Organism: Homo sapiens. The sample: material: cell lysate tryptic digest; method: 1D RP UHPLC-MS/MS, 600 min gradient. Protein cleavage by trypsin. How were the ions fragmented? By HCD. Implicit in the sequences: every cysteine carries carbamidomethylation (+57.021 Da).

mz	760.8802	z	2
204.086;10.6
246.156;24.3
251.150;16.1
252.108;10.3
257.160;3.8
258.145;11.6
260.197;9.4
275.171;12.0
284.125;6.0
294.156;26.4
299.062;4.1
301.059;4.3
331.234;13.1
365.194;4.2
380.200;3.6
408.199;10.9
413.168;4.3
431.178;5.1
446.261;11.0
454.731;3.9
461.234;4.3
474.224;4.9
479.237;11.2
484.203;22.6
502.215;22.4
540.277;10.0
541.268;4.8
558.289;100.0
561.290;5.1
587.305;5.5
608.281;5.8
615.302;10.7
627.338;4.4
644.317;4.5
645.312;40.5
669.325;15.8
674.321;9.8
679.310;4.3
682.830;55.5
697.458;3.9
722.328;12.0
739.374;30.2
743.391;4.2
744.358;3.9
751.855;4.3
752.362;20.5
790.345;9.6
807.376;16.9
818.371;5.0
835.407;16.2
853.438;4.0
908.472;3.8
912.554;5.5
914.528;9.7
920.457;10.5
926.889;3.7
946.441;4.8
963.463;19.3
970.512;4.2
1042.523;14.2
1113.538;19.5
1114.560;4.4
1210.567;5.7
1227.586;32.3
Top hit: [Carbamyl]-IHNAENIQPGEQK [99%]
Calculated monoisotopic mass: 1519.7379 Da
Mass error: +5.2 ppm
Backbone bonds with an ion: 10 of 12
Taxon: Homo sapiens
Peak labels: y2 275.17 | y4 461.23 | y5 558.29 | y9 1042.52 | y10 1113.54 | y11 1227.59 | y12++ 682.83 | b2 294.16 | b3 408.20 | b4 479.24 | b5 608.28 | b6 722.33 | b7 835.41 | b8 963.46 | y2-H2O 257.16 | y2-NH3 258.15 | y5-H2O 540.28 | y5-NH3 541.27 | y6-NH3 669.33 | y11-NH3 1210.57 | y12-NH3++ 674.32 | b7-NH3 818.37 | b8-NH3 946.44 | b12-NH3++ 679.31 | a3 380.20 | precursor-NH3++ 752.36 | internal HN 252.11 | internal PGE 284.13